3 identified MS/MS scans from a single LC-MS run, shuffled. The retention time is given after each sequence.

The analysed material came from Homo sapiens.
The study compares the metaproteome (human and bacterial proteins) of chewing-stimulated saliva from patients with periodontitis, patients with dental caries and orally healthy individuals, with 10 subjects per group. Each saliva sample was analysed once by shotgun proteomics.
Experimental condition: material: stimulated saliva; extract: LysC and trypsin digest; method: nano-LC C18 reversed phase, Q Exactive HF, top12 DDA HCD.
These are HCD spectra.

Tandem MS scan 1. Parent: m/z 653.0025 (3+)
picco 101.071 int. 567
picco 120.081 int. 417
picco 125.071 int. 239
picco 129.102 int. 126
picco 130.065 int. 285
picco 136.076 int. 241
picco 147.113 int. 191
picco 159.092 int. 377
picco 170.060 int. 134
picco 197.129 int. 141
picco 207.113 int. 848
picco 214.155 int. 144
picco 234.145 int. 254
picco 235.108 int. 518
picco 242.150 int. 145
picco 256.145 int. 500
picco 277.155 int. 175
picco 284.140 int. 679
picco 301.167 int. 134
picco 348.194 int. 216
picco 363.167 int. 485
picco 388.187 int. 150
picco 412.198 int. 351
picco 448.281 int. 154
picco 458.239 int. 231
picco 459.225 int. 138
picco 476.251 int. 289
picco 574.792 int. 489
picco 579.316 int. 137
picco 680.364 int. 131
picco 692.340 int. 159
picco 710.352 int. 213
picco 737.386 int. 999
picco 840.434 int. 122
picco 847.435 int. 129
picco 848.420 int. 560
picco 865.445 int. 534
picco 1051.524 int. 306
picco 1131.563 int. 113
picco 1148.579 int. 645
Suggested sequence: SFQIYAVPWQGTMTLSK
Assignment confidence: 99%
Assignments: 101.071 imm. Q, 120.081 imm. F, 129.102 y1-H2O, 136.076 imm. Y, 147.113 y1, 159.092 imm. W, 197.129 internal VP, 207.113 a2, 214.155 internal QI-CO, 234.145 y2, 235.108 b2, 242.150 internal QI, 256.145 internal PW-CO, 277.155 internal IY, 284.140 internal PW, 348.194 internal IYA, 363.167 b3, 412.198 internal PWQ, 448.281 y4, 458.239 b4-H2O, 459.225 b4-NH3, 476.251 b4, 574.792 y10²⁺, 579.316 y5, 680.364 y6, 692.340 b6-H2O, 710.352 b6, 737.386 y7, 847.435 y8-H2O, 848.420 y8-NH3, 865.445 y8, 1051.524 y9, 1148.579 y10
RT: 139.4 min

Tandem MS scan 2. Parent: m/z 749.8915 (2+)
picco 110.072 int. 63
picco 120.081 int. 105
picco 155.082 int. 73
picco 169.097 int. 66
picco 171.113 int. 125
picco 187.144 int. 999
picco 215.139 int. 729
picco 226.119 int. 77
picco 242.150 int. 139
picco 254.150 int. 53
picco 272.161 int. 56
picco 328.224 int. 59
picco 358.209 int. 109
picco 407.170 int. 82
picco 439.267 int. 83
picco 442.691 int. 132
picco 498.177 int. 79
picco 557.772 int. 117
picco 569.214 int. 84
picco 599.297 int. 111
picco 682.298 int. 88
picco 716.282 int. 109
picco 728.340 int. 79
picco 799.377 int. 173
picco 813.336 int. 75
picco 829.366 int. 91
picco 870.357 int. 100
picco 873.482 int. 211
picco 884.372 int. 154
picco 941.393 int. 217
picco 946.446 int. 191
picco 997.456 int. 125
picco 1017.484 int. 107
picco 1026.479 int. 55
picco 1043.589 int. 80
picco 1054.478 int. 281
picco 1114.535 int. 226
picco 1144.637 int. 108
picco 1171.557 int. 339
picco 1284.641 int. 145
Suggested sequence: TLLGPAFAEC[+57.0215]HALV
Assignment confidence: 99%
Assignments: 110.072 imm. H, 120.081 imm. F, 155.082 internal GP, 169.097 internal PA, 171.113 internal LG, 187.144 a2, 215.139 b2, 226.119 internal GPA, 328.224 b3, 439.267 y4, 498.177 internal AEC[+57.0215]H, 557.772 y10²⁺, 599.297 y5, 728.340 y6, 799.377 y7, 946.446 y8, 1017.484 y9, 1114.535 y10, 1171.557 y11, 1284.641 y12
RT: 134.0 min

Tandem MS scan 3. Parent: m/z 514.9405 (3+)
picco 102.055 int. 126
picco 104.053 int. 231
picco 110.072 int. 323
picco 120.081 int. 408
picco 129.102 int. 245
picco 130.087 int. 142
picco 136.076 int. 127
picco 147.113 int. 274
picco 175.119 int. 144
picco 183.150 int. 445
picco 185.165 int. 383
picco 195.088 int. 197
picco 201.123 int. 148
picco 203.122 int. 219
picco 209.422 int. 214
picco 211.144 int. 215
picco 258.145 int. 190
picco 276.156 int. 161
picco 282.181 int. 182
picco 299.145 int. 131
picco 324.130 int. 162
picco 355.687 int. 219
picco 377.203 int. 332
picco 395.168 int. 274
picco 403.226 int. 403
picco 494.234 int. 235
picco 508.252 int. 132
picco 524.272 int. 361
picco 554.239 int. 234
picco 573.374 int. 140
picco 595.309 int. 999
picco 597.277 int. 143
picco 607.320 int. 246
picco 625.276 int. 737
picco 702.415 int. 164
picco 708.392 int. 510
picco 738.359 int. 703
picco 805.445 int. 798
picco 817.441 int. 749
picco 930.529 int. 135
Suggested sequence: MVGHEALPLAFTQ[+0.9840]K
Assignment confidence: 99%
Assignments: 102.055 imm. E, 104.053 imm. M, 110.072 imm. H, 120.081 imm. F, 129.102 y1-H2O, 130.087 y1-NH3, 147.113 y1, 183.150 internal LP-CO, 195.088 internal GH, 203.122 a2, 211.144 internal LP, 258.145 y2-H2O, 276.156 y2, 282.181 internal ALP, 324.130 internal GHE, 377.203 y3, 395.168 internal GHEA, 403.226 y7²⁺, 524.272 y4, 554.239 b5, 595.309 y5, 597.277 a6, 625.276 b6, 708.392 y6, 738.359 b7, 805.445 y7
RT: 109.7 min